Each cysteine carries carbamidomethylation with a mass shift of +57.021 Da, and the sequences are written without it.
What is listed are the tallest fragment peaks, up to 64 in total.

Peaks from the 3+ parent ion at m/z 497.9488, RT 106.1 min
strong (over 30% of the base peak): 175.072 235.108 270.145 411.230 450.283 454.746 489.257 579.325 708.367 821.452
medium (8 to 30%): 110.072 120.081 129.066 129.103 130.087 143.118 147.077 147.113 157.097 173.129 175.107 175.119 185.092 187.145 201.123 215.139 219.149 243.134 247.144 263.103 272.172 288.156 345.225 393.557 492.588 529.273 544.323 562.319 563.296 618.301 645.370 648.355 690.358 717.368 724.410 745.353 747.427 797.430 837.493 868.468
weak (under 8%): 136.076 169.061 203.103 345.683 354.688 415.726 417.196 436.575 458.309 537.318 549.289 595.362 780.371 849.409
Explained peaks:
y1 175.119
y3 345.225
y4 458.309
y5 595.362
y6 724.410
y7 837.493
y9(2+) 544.323
y11(2+) 645.370
b2 203.103
b2-18 185.092
a2 175.107
imm(H) 110.072
Peptide: TTTTHLIEHLAVR
Estimated probability: 90%
Alternative assignments: none found
PTMs: none; Intensity explained: 11%; Bonds covered: 8 of 12; Precursor neutral mass: 1490.825 Da

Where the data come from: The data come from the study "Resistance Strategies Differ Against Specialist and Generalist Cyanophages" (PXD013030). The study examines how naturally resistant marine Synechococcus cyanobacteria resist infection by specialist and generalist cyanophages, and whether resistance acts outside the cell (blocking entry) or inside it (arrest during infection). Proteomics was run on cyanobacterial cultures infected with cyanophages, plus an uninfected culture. The sample: organism: Synechococcus; treatment: cyanophage infection. Protease used: trypsin. Run on Q Exactive, fragmented with HCD.